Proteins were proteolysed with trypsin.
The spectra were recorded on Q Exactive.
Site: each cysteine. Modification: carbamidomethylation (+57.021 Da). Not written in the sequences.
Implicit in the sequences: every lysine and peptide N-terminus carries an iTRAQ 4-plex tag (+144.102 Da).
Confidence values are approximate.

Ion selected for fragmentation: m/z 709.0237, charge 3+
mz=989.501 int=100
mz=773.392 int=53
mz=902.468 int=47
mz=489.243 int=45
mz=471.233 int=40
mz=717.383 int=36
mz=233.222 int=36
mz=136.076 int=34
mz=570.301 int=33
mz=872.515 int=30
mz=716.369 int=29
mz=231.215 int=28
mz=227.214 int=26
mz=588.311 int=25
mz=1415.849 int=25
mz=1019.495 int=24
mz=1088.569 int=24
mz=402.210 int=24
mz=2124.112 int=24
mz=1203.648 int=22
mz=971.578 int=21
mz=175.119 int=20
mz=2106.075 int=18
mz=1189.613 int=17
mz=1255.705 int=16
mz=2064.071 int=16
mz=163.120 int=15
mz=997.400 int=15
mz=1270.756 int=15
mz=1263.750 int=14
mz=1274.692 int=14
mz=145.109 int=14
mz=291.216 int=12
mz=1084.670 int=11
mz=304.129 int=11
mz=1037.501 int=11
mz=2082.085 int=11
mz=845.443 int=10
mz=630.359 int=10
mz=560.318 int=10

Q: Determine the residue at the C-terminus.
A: R, arginine.

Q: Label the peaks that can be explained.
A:
136.08 Y immonium
145.11 intact tag
175.12 y1
402.21 b3
471.23 b4-H2O
489.24 b4
560.32 a5
570.30 b5-H2O
588.31 b5
630.36 y5
716.37 b6
717.38 y6
773.39 b7
845.44 y7
902.47 y8
989.50 y9
1019.50 b9-H2O
1037.50 b9
1088.57 y10
1189.61 y11

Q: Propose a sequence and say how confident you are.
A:
#1 GEASVQGYTVSGQSNEIVR, 99%

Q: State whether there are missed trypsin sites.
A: No missed cleavages.